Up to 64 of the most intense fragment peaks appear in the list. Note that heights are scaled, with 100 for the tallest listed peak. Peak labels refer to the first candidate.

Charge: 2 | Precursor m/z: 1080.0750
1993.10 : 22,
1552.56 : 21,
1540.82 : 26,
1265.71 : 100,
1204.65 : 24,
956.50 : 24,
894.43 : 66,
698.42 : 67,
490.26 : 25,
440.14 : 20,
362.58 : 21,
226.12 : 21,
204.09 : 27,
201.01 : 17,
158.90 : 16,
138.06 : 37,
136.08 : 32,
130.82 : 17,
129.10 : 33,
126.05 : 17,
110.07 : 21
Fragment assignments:
698.42  y6
956.50  y8
1265.71  y11
1540.82  y13
490.26  b4
894.43  b7
129.10  y1-H2O
226.12  int. QP
Candidate sequences: {"KVFDEFQPLVEEPQNLVK": 0.90}
Chemical formula: C100H155N23O30 | Calculated monoisotopic mass: 2158.1310 Da | Matched intensity: 55% | Cleavages seen: 5 of 17 | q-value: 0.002 | Neutral mass: 2158.135 Da | Order taken from the database: K1-D4, F6-Q7, P8-V10, P13-K18

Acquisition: Taxonomy: Macaca mulatta. Protease: trypsin. Mass spectrometer Q Exactive, fragmentation HCD.